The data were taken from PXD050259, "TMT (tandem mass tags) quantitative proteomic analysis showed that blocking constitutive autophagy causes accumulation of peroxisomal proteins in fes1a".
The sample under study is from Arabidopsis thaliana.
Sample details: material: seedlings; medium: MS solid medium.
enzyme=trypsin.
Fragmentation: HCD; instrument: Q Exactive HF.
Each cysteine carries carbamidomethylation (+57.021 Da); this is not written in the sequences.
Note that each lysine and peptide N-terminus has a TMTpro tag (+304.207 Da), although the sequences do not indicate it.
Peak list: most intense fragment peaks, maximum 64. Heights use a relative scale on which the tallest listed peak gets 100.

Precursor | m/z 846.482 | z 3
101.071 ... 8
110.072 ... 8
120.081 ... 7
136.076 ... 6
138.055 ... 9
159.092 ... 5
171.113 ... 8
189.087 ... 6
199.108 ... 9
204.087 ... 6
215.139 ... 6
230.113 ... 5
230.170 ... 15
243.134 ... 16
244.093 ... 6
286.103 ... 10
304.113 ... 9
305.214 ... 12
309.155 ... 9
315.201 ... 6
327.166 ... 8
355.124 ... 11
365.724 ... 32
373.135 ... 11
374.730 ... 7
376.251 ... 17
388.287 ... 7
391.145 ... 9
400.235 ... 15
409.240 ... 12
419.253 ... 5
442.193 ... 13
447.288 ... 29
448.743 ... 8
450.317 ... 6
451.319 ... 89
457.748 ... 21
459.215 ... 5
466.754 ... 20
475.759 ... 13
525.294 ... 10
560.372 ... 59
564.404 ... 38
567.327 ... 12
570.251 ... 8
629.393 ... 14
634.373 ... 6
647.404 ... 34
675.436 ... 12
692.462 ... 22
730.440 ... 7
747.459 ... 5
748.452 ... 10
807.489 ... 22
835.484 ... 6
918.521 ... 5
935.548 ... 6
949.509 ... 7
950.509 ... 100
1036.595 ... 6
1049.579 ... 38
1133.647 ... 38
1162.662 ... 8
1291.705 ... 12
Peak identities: imm(Q) = 101.071 | int. PT-CO = 171.113 | int. ST = 189.087 | int. PT = 199.108 | int. IE-CO = 215.139 | int. TQ = 230.113 | int. IE = 243.134 | int. QD = 244.093 | int. TSD-H2O = 286.103 | int. TSD = 304.113 | intact tag = 305.214 | int. PTQ-H2O = 309.155 | int. PTQ = 327.166 | b1 = 376.251 | int. STSD = 391.145 | int. PTQD = 442.193 | b2 = 447.288 | y1 = 451.319 | b3 = 560.372 | y2 = 564.404 | y7(2+) = 567.327 | int. PTQDQ = 570.251 | b4-H2O = 629.393 | b4 = 647.404 | y3-NH3 = 675.436 | y3 = 692.462 | b5-H2O = 730.440 | b5 = 748.452 | y4 = 807.489 | b6 = 835.484 | y5-NH3 = 918.521 | y5 = 935.548 | b7 = 950.509 | y6 = 1036.595 | b8 = 1049.579 | y7 = 1133.647 | b9 = 1162.662 | b10 = 1291.705
Plausible peptides:
1. AALSTSDVIELPTQDQLK (very high, 99%)
Molecular formula: C99[13C]14H191N23[15N]4O37
Calculated monoisotopic mass: 2536.4245 Da
Explained intensity: 74%
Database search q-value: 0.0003
Neutral mass: 2536.424 Da